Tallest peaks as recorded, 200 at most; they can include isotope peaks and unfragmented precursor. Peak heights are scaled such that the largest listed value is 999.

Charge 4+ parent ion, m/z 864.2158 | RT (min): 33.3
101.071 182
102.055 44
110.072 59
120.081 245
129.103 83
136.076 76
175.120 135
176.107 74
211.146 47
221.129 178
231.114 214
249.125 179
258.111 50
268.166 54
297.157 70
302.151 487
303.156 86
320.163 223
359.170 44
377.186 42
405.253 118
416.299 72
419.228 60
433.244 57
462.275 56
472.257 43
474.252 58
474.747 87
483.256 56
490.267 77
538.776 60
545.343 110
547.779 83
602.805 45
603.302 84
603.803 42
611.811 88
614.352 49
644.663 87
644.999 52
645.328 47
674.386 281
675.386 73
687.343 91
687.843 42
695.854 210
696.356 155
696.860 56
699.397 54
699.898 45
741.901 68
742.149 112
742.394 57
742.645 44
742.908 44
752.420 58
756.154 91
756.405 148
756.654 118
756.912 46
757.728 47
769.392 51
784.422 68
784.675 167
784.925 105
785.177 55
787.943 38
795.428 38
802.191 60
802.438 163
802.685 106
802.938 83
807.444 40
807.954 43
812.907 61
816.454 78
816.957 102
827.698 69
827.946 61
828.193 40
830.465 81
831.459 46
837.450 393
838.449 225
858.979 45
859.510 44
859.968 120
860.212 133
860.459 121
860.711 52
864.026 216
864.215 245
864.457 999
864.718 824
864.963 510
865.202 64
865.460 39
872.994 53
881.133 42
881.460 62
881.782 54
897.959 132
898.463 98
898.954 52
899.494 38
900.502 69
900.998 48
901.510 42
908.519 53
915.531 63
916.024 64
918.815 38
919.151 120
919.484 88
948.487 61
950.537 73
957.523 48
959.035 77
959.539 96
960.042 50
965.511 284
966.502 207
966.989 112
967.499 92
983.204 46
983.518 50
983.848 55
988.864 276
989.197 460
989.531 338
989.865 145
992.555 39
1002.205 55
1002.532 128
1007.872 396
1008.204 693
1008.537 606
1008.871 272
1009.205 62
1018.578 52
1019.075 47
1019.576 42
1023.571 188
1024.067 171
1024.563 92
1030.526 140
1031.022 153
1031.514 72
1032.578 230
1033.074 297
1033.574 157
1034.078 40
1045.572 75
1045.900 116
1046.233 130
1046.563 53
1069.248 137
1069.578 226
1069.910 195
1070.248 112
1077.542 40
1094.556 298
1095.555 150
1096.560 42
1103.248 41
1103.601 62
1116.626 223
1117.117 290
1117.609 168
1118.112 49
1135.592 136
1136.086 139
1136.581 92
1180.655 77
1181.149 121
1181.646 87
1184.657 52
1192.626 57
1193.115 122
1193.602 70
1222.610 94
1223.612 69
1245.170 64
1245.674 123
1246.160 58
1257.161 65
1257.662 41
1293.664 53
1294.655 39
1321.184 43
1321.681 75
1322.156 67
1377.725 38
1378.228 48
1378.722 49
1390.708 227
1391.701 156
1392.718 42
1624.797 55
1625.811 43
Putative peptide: FTALGPLLEKNPLGAHGISFPAQEQYEELKR [0.99]
Modified residues: none | Monoisotopic mass: 3452.8092 Da | Precursor mass error: +7.2 ppm | Explained intensity: 70% | Cleavages seen: 24 of 30 | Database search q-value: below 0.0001 | Organism: Acididesulfobacillus acetoxydans | Neutral mass: 3452.834 Da | Stretches of unproven order: F1-T2, P6-L7, E9-K10, P12-L13, G14-A15, L29-K30
Annotation: y27^3+ iso1 (1008.204); y27^3+ iso2 (1008.537); b3-H2O (302.151); y26^3+ iso1 (989.197); y27^3+ (1007.872); y6 (837.450); y26^3+ iso2 (989.531); y8 (1094.556); b20^2+ iso1 (1033.074); y7 (965.511); y5 (674.386); y26^3+ (988.864); y27^3+ iso3 (1008.871); immonium F (120.081); precursor^4+ (864.215); b20^2+ (1032.578); y11 (1390.708); y29^3+ iso1 (1069.578); y6 iso1 (838.449); b3 (320.163); b22^2+ (1116.626); b2-H2O (231.114); y11^2+ (695.854); y16^2+ (966.502); y29^3+ iso2 (1069.910); b20-H2O^2+ (1023.571); immonium Q (101.071); b2 (249.125); a2 (221.129); b20-H2O^2+ iso1 (1024.067); y28^4+ iso1 (784.675); y29^4+ iso1 (802.438); b20^2+ iso2 (1033.574); y11 iso1 (1391.701); y11^2+ iso1 (696.356); y18^2+ iso1 (1031.022); y8 iso1 (1095.555); y26^3+ iso3 (989.865); y18^2+ (1030.526); y20^2+ iso1 (1136.086); y29^3+ (1069.248); y20^2+ (1135.592); y1 (175.120); precursor-NH3^4+ iso1 (860.212); y15^2+ (897.959); y28^3+ iso2 (1046.233); b24^2+ iso1 (1245.674); b23^2+ iso1 (1181.149); y14-H2O^2+ (860.459); precursor-NH3^4+ (859.968); y24^3+ iso1 (919.151); a4 (405.253); y28^3+ iso1 (1045.900); y29^3+ iso3 (1070.248); y4 (545.343); y29^4+ iso2 (802.685); y28^4+ iso2 (784.925); y15^2+ iso1 (898.463); b19^2+ iso1 (959.539); y9 (1222.610); b20-H2O^2+ iso2 (1024.563); y20^2+ iso2 (1136.581); y18^3+ (687.343); y24^3+ iso2 (919.484); y9^2+ (611.811); b23^2+ iso2 (1181.646); y7-NH3^2+ (474.747); y16^3+ (644.663); b3-H2O iso1 (303.156); y9-NH3^2+ (603.302); y8^2+ (547.779); y29^4+ iso3 (802.938); b16^2+ (830.465); b23^2+ (1180.655); b5 (490.267); b19^2+ (959.035); immonium Y (136.076); y28^3+ (1045.572); y23^2+ iso1 (1321.681); y5 iso1 (675.386); b19-NH3^2+ (950.537); y3 (416.299); internal-PAQ (297.157); y9 iso1 (1223.612); y28^4+ (784.422); b24^2+ (1245.170); b18^2+ (915.531); y23^3+ iso1 (881.460); y7-NH3 (948.487); y13^2+ (812.907); y6^2+ (419.228); y8-H2O^2+ (538.776); y29^4+ (802.191); immonium H (110.072); y7-H2O^2+ (474.252); y21^2+ (1192.626); b4 (433.244); y7^2+ (483.256); y11^2+ iso2 (696.860); a5 (462.275); y13 (1624.797); y28^4+ iso3 (785.177); internal-LGP (268.166); y28^3+ iso3 (1046.563); y10 (1293.664); y16^3+ iso1 (644.999); b11 (1184.657); y12^2+ (769.392); b19^2+ iso2 (960.042); internal-QE (258.111); y24^2+ iso2 (1378.722); y24^2+ iso1 (1378.228); y16^3+ iso2 (645.328); internal-PL (211.146); y9-H2O^2+ (602.805); b17^2+ (858.979); immonium E (102.055); b5-H2O (472.257); y13 iso1 (1625.811); y23^2+ (1321.184); y8 iso2 (1096.560); y23^3+ (881.133); y9-NH3^2+ iso1 (603.803); b20^2+ iso3 (1034.078); y8-NH3 (1077.542); y24^3+ (918.815); y24^2+ (1377.725)

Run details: The sample comes from Acididesulfobacillus acetoxydans. Experimental condition: strain: DSM 29876; material: cells; medium: anoxic basal medium with glycerol and yeast extract; time: mid-exponential phase; treatment: nitrate as electron acceptor (20 mM nitrate). Protease: trypsin. For these measurements the instrument was Orbitrap Exploris 480 and fragmentation was done by HCD.